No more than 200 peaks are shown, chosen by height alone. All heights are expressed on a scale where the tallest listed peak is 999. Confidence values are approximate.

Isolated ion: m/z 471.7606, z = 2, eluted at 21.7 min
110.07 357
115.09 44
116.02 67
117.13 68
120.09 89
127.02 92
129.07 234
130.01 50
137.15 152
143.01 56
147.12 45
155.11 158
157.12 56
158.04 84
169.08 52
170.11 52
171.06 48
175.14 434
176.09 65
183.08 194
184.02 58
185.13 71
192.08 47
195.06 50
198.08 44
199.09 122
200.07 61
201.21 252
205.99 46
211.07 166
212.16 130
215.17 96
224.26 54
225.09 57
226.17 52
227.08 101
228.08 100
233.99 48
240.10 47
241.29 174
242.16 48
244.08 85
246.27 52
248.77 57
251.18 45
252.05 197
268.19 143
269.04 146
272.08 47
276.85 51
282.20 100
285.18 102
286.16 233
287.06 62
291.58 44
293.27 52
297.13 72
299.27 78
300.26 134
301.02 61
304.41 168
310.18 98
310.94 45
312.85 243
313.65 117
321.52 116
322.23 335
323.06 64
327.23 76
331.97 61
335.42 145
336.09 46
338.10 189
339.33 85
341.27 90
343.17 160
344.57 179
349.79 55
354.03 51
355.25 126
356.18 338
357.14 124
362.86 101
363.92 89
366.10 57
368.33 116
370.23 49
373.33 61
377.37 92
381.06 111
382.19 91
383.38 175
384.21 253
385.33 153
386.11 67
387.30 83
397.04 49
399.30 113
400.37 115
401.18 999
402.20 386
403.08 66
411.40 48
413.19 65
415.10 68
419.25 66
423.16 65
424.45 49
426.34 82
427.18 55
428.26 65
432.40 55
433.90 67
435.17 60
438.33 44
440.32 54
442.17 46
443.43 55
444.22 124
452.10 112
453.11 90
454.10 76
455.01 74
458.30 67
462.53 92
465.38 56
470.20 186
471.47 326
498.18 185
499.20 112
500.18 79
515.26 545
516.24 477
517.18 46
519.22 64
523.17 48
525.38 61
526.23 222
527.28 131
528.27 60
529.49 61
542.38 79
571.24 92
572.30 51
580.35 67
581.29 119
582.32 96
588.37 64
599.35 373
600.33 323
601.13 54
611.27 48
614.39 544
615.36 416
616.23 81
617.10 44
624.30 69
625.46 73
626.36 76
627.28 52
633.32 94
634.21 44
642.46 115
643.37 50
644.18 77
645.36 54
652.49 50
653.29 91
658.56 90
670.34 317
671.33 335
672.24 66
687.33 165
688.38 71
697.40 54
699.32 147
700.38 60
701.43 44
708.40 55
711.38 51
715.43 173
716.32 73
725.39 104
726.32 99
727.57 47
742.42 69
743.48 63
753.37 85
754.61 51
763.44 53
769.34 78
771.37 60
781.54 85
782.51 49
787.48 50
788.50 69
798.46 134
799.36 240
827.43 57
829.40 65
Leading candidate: VQTAVTMGK[+8.0142]
Match confidence: highly likely
Could also be: nothing close
Modifications: a heavy SILAC label on K9
Intensity explained: 7%
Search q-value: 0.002
From protein: Charged multivesicular body protein 1b (CHMP1B, Q7LBR1)
Location: 79-87
Peak assignments:
- y1, 155.11
- y3, 343.17
- y4, 444.22
- y6, 614.39
- y7, 715.43
- b4, 400.37
- y1-H2O, 137.15
- b2-NH3, 211.07
- y7 isotope, 716.32

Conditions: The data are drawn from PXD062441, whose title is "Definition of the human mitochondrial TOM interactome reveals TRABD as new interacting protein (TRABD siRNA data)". The sample originates from Homo sapiens. Recorded for this sample: strain: HEK293 Flp-In T-REx; material: whole cell lysate; medium: SILAC DMEM high glucose with 10% dialyzed FBS; time: 72 h after siRNA transfection; silac mix: TRABD siRNA versus non-targeting siRNA. Protein cleavage by trypsin. Setup: Orbitrap Ascend, HCD. Low-resolution MS/MS; allow 0.5 m/z on fragment masses.